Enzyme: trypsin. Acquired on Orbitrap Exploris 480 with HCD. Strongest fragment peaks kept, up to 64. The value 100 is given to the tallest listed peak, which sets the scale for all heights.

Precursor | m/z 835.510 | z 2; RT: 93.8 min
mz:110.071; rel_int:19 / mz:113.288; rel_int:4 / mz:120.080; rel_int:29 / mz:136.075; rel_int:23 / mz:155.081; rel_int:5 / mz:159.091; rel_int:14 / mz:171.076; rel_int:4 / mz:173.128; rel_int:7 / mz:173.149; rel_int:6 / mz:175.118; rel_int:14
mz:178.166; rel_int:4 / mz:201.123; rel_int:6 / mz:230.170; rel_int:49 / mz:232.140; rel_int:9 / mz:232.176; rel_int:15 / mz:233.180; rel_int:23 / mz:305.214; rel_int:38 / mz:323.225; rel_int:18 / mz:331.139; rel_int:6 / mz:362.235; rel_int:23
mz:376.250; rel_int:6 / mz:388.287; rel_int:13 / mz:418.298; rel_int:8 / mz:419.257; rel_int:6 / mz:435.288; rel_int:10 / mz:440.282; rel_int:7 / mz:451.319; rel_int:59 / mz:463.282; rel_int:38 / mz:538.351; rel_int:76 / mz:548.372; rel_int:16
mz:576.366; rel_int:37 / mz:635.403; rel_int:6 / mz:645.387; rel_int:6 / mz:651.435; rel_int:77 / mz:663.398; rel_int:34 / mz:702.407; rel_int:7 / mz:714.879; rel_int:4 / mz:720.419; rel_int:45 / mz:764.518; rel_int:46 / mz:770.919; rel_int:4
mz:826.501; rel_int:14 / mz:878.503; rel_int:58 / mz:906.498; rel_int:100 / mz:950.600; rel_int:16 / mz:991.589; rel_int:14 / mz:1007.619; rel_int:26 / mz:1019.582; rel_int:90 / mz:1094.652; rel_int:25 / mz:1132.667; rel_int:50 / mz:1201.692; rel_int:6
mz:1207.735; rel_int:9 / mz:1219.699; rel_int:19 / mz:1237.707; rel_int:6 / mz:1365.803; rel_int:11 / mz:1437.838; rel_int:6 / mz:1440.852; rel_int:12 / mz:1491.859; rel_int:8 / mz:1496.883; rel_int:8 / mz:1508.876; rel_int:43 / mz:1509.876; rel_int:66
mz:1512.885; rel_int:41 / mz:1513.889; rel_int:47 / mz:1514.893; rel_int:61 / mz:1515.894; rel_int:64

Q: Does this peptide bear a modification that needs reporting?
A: Yes, as follows: a TMTpro tag on the N-terminus and a TMTpro tag on K10.

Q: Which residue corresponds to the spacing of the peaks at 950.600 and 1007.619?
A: They sit 57.019 apart, and that matches glycine (G) (residue mass 57.021).

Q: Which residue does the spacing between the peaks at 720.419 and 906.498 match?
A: With a residue mass of 186.079, tryptophan (W) matches the gap of 186.079.

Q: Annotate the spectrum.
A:
  451.319 y1 +K[TMTpro]
  538.351 y2 +S
  651.435 y3 +L
  764.518 y4 +I
  950.600 y5 +W
  1007.619 y6 +G
  1094.652 y7 +S
  1207.735 y8 +L
  362.235 b1 +[TMTpro]-G
  463.282 b2 +T
  576.366 b3 +L
  663.398 b4 +S
  720.419 b5 +G
  906.498 b6 +W
  1019.582 b7 +I
  1132.667 b8 +L
  1219.699 b9 +S
  645.387 b4-H2O
  702.407 b5-H2O
  1201.692 b9-H2O
  435.288 a2
  548.372 a3
  635.403 a4
  878.503 a6
  991.589 a7
  826.501 prec-H2O(2+)
  173.128 LS-CO internal
  201.123 LS internal
  331.139 SGW internal
  159.091 W immonium
  305.214 tag ion

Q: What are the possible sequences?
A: [TMTpro]-GTLSGWILSK[TMTpro]
P(correct): 99%

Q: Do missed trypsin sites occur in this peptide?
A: No site was missed.

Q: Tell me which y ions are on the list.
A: y1, y2, y3, y4, y5, y6, y7 and y8.